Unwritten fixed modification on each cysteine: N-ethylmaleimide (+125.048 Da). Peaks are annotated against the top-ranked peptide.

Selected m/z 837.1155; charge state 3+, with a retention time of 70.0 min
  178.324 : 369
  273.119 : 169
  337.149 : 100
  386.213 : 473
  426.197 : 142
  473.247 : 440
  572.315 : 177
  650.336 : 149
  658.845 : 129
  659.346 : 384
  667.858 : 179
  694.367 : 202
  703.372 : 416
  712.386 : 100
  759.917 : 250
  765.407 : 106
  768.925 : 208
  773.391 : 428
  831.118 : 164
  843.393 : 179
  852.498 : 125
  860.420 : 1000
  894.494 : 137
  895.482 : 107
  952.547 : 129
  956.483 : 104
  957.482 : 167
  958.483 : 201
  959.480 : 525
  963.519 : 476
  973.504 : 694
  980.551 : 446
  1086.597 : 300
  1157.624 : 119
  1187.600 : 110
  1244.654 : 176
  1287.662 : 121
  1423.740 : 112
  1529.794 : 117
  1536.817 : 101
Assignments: 386.21: y4; 473.25: y5 +S; 572.32: y6 +V; 659.35: y7 +S; 773.39: y8 +N; 860.42: y9 +S; 973.50: y10 +L; 1086.60: y11 +L; 1157.62: y12 +A; 1244.65: y13 +S; 1529.79: y16 +PST; 765.41: y16^2; 980.55: b9; 1423.74: b14; 712.39: b14^2; 1536.82: b15 +L; 768.93: b15^2; 843.39: y9-NH3; 956.48: y10-NH3; 963.52: b9-NH3; 667.86: b13-H2O^2; 703.37: b14-H2O^2; 759.92: b15-H2O^2; 831.12: parent-H2O^3
Top candidate: QPSRPSLTLPSTSALLSNSVSPGGR
Posterior probability: 0.90
Other candidates: n/a
Calculated monoisotopic mass: 2508.3296 Da
Error: -2.0 ppm
Backbone bonds with an ion: 11 of 24
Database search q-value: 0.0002
Observed mass: 2508.325 Da
Stretches of unproven order: Q1-L9, P10-T12, P22-R25

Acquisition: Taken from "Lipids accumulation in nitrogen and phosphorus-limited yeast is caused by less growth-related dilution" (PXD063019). The study covers Yarrowia lipolytica and Rhodotorula toruloides. Recorded for this sample: strain: IFO0880; material: cells; method: label-free data-dependent acquisition, Orbitrap Fusion Lumos. Proteolysis: trypsin. Precursor fragmentation: HCD.